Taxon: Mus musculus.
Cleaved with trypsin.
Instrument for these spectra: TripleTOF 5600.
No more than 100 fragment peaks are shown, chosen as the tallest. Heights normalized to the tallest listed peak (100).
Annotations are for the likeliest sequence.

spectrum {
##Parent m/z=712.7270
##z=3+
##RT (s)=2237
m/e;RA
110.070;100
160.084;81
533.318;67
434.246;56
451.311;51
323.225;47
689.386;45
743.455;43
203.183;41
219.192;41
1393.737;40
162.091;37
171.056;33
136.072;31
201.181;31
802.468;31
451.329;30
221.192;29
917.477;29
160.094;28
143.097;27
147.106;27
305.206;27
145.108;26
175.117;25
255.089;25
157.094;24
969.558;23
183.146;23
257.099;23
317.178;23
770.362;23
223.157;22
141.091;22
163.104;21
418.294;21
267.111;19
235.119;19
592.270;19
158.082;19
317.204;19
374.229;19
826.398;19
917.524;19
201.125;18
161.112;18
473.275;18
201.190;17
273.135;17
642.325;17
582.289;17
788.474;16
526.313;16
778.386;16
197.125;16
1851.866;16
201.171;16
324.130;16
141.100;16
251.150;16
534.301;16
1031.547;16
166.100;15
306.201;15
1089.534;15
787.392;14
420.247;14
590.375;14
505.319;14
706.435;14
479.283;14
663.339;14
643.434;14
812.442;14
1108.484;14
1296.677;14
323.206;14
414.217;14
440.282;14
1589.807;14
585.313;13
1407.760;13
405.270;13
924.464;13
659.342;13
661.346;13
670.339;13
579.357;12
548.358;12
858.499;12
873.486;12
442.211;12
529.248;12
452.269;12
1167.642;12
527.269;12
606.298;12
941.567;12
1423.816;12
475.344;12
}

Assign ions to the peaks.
{"175.12": "y1 +R", "526.31": "y4 +HLT", "689.39": "y5 +Y", "802.47": "y6 +I", "917.48": "y7 +D", "1167.64": "y9 +HI", "1296.68": "y10 +E", "1393.74": "y11 +P", "533.32": "b2 +(itraq8)-EV", "743.46": "b4 +PI", "969.56": "b6 +PE", "505.32": "a2", "941.57": "a6", "414.22": "int(IYH)", "110.07": "imm H"}

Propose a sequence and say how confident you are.
1. (itraq8)-EVPIPEHIDIYHLTR: near certain

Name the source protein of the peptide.
ATP-binding cassette sub-family F member 2 (Abcf2, Q99LE6), residues 140 to 154.